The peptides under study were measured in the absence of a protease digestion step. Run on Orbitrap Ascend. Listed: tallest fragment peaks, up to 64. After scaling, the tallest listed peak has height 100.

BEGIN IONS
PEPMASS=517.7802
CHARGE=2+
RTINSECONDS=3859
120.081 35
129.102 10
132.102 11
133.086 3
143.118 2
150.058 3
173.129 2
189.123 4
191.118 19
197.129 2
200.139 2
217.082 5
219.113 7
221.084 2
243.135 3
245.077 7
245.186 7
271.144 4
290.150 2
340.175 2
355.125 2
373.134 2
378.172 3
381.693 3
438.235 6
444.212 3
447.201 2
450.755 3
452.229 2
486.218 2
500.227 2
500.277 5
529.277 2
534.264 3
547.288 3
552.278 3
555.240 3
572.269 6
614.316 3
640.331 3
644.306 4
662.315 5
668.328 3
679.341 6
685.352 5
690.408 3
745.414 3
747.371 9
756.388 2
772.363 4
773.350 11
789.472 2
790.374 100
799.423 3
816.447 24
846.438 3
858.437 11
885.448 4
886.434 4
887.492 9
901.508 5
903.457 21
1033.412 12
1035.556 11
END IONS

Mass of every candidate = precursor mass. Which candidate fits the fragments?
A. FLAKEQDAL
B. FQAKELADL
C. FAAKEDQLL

Best fit: C

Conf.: 0.99
Peak annotations: y1 = 132.102; y2 = 245.186; y6 = 745.414; y7 = 816.447; b2 = 219.113; b3 = 290.150; b5 = 547.288; b6 = 662.315; b7 = 790.374; b8 = 903.457; b8^2+ = 452.229; y7-NH3 = 799.423; b5-H2O = 529.277; b6-H2O = 644.306; b7-H2O = 772.363; b7-NH3 = 773.350; b8-H2O = 885.448; b8-NH3 = 886.434; a2 = 191.118; int(AK) = 200.139; int(ED-CO) = 217.082; int(ED) = 245.077; int(EDQ-H2O) = 355.125; int(EDQ) = 373.134; int(AKED) = 444.212; int(EDQL) = 486.218; imm F = 120.081